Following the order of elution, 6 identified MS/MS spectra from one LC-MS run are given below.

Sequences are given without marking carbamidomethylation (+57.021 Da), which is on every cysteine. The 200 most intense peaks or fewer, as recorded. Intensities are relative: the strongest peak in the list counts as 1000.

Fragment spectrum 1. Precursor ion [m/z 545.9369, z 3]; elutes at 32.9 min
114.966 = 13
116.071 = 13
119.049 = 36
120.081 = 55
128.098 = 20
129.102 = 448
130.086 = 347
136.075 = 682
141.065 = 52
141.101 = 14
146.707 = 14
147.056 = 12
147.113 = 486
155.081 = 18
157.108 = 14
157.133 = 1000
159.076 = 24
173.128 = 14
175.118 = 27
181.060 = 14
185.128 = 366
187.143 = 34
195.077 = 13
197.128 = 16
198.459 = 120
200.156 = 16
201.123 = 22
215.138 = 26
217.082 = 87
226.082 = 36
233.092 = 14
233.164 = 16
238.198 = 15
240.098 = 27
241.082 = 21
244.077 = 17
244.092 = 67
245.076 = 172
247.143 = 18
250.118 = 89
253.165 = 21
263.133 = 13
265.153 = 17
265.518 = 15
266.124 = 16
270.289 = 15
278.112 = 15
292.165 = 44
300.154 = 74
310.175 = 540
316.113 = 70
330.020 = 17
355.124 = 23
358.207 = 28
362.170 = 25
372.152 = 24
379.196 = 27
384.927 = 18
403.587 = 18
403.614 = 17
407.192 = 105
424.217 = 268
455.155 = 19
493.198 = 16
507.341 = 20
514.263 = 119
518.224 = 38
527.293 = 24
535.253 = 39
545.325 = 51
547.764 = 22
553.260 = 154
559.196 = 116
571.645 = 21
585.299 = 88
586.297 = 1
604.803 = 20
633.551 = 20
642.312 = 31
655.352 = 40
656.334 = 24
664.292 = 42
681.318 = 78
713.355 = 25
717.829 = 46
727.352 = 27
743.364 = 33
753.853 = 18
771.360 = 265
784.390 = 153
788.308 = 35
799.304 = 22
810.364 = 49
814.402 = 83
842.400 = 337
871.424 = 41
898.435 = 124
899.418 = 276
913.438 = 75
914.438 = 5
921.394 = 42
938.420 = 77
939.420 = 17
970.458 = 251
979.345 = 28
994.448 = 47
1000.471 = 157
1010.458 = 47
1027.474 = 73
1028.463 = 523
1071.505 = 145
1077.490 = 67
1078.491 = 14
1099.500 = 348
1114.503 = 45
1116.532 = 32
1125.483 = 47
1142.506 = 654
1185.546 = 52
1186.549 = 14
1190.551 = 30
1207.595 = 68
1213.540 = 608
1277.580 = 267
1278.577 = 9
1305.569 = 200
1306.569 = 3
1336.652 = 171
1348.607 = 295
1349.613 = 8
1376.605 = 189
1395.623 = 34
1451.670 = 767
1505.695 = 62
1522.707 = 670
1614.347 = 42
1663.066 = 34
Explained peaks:
y1 +K	147.113
y2 +Y	310.175
y3 +N	424.217
y4 +E	553.260
y5 +Q	681.318
y6 +E	810.364
y7 +Q	938.420
y8^2 +R	547.764
y9 +L	1207.595
y10 +E	1336.652
y11 +D	1451.670
y12 +A	1522.707
b2 +LA	185.128
b3 +D	300.154
y1-H2O	129.102
y1-NH3	130.086
y2-H2O	292.165
y3-NH3	407.192
y4-H2O	535.253
y5-NH3	664.292
y7-NH3	921.394
y8-NH3	1077.490
y11-NH3^2	717.829
y12-NH3	1505.695
a2	157.133
DE-CO internal	217.082
EN-H2O internal	226.082
EN internal	244.092
DE internal	245.076
NY-CO internal	250.118
NY internal	278.112
ADE internal	316.113
QEN internal	372.152
DELR internal	514.263
ELRQ internal	527.293
immonium Y	136.075
y7+i	939.420
y8-NH3+i	1078.491
Candidate: LADELRQEQENYK
Confidence: 0.99
Modified residues: none; Molecular formula: C69H110N20O26; Intensity explained: 51%; Measured neutral mass: 1634.789 Da

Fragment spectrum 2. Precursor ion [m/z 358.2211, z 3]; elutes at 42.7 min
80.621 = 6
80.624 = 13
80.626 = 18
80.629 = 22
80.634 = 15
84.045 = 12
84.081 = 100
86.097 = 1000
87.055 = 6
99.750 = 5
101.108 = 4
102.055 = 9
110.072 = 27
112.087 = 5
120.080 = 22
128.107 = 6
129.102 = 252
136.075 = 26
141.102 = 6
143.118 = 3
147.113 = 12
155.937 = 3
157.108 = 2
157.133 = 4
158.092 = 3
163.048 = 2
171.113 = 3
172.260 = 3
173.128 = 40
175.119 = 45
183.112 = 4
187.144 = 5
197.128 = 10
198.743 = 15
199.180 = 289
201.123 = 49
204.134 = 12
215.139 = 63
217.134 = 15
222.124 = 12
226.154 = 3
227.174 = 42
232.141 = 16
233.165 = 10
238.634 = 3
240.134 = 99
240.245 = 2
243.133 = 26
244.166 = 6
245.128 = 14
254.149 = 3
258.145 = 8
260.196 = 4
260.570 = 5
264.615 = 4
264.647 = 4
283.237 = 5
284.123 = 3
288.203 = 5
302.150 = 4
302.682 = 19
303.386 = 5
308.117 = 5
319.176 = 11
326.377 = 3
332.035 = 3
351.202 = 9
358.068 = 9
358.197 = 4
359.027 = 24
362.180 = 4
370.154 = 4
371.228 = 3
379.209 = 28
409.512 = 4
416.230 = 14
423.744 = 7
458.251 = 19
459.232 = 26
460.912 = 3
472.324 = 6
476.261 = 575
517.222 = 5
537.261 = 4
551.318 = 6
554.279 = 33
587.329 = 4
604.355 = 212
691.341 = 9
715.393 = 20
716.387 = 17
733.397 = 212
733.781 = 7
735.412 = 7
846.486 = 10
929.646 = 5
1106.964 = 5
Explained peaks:
y1 +R	175.119
y2 +G	232.141
y3 +F	379.209
y4 +P	476.261
y4^2	238.634
y5 +K	604.355
y5^2	302.682
y6 +E	733.397
y7 +I	846.486
y7^2	423.744
b2 +LI	227.174
y1-H2O	157.108
y1-NH3	158.092
y3-NH3	362.180
y4-H2O	458.251
y4-NH3	459.232
y5-NH3	587.329
y6-H2O	715.393
a2	199.180
IE-CO internal	215.139
PF-CO internal	217.134
KP internal	226.154
EK-H2O internal	240.134
IE internal	243.133
PF internal	245.128
EK internal	258.145
PFG internal	302.150
IEK internal	371.228
immonium E-H2O	84.045
immonium K-NH3	84.081
immonium L/I	86.097
immonium K	101.108
immonium E	102.055
immonium R-NH3	112.087
immonium F	120.080
Candidate: LIIEKPFGR
Confidence: 0.99
Modified residues: none; Molecular formula: C51H85N13O12; Intensity explained: 78%; Measured neutral mass: 1071.641 Da

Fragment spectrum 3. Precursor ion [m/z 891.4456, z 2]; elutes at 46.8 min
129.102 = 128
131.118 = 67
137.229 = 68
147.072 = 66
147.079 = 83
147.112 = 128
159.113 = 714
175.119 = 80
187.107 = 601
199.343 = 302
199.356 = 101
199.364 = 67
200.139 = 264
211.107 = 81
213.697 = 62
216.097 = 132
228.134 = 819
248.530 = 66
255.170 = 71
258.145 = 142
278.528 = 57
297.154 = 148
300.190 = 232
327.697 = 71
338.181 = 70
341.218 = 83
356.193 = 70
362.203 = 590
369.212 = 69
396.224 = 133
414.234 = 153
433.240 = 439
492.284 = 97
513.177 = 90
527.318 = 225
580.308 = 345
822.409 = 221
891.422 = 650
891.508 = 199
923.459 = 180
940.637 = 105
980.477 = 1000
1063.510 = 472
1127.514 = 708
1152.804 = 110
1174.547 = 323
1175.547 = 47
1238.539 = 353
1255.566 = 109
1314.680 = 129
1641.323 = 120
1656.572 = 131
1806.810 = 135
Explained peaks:
y1 +K	147.112
y3 +SQ	362.203
y4 +A	433.240
y5 +F	580.308
y7 +NQ	822.409
y8 +T	923.459
y9 +G	980.477
y10 +M(+15.99)	1127.514
y11 +Q	1255.566
b2 +SV	187.107
b3 +I	300.190
b4 +N	414.234
b5 +L	527.318
y1-H2O	129.102
y2-NH3	258.145
y10-CH4SO	1063.510
y11-NH3	1238.539
b4-H2O	396.224
a2	159.113
IN-CO internal	200.139
TN internal	216.097
IN internal	228.134
INL internal	341.218
NLQ internal	356.193
Candidate: SVINLQM(+15.99)GTNQFASQK
Confidence: 0.99
Modified residues: oxidation on M7; Molecular formula: C75H124N22O26S; Intensity explained: 69%; Measured neutral mass: 1780.877 Da

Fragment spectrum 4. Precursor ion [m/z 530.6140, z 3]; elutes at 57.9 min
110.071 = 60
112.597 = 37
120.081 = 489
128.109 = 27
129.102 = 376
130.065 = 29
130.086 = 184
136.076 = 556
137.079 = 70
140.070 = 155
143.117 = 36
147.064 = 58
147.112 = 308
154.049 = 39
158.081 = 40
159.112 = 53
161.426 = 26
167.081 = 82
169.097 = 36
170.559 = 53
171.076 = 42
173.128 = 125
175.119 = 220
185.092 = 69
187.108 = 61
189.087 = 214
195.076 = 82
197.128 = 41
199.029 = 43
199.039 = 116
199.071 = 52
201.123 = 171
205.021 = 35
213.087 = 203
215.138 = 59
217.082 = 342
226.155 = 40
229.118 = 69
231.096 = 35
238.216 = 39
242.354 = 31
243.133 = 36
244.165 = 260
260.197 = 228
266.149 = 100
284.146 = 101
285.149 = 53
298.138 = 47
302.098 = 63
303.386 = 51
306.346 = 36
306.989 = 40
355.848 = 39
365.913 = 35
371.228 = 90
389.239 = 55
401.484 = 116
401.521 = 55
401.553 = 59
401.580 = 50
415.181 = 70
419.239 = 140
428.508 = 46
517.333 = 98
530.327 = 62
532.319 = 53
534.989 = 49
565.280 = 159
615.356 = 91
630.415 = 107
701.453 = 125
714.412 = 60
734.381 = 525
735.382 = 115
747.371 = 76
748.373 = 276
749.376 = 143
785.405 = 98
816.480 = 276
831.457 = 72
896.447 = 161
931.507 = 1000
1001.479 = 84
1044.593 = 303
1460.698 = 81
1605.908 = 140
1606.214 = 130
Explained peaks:
y1 +K	147.112
y2 +L	260.197
y3 +E	389.239
y4 +K	517.333
y5 +L	630.415
y6 +A	701.453
y7 +D	816.480
y8 +D	931.507
y9 +I	1044.593
b2 +ET	231.096
y1-H2O	129.102
y1-NH3	130.086
y3-H2O	371.228
b2-H2O	213.087
DDA internal	302.098
IDDA internal	415.181
Candidate: ETVSEIDDALKELK
Confidence: 0.99
Modified residues: none; Molecular formula: C68H116N16O27; Intensity explained: 32%; Measured neutral mass: 1588.820 Da

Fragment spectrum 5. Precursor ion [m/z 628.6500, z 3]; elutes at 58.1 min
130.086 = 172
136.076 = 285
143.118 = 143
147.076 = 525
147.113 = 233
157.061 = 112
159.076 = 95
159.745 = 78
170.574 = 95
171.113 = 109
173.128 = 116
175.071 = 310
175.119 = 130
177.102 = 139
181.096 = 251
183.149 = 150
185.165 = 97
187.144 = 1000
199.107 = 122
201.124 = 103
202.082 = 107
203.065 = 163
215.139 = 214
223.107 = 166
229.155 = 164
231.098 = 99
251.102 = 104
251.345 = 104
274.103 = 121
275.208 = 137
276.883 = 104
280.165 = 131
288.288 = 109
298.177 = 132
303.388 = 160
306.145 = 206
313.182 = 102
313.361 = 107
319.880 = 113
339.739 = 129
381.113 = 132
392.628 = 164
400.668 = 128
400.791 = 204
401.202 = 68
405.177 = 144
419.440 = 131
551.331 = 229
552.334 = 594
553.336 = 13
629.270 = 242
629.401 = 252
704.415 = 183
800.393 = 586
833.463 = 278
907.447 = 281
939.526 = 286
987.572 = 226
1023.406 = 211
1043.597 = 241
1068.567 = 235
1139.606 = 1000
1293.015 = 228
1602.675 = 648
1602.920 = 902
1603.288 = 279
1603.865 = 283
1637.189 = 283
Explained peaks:
y1 +K	147.113
y2 +K	275.208
y7	939.526
y8 +E	1068.567
y9 +A	1139.606
b2 +SS	175.071
y1-NH3	130.086
b2-H2O	157.061
a2	147.076
SDA internal	274.103
PTV-H2O internal	280.165
PTV internal	298.177
TVAE internal	401.202
EFQ internal	405.177
Candidate: SSSDAPTVAEFQEFIKK
Confidence: 0.90
Modified residues: none; Molecular formula: C84H130N20O29; Intensity explained: 23%; Measured neutral mass: 1882.928 Da

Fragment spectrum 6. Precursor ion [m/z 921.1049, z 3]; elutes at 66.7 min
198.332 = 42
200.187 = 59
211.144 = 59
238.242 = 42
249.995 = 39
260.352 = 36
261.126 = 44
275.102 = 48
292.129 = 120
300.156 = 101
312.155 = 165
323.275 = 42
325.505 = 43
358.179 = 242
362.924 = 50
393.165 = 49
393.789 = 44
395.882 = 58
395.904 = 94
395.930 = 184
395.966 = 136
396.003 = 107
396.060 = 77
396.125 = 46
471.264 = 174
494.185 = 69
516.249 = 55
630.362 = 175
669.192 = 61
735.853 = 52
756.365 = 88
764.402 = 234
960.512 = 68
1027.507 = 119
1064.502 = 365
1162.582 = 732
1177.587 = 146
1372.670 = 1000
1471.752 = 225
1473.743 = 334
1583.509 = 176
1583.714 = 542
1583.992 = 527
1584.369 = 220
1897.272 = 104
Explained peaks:
y5	630.362
y8 +SDK	960.512
y12	1372.670
y13 +V	1471.752
b2 +YQ	292.129
b4 +SD	494.185
b2-NH3	275.102
PIM(+15.99) internal	358.179
PIM(+15.99)I internal	471.264
Candidate: YQSDYYPIM(+15.99)IVPADESDKPIWSK
Confidence: 0.90
Modified residues: oxidation on M9; Molecular formula: C127H185N27O40S; Intensity explained: 29%; Measured neutral mass: 2760.293 Da
Looks chimeric with: LGHDVELQDGILPVDPSVDGQLYQR, charge 3, m/z 921.81; its peaks: y6 764.402, b10 1064.502, y10 1162.582, b11 1177.587

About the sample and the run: The origin of the sample is Schistosoma mansoni. Sample conditions: material: esophageal fragment of adult worm; time: adult, 45 days after mouse infection. Digest: trypsin. MS instrument: Q Exactive HF.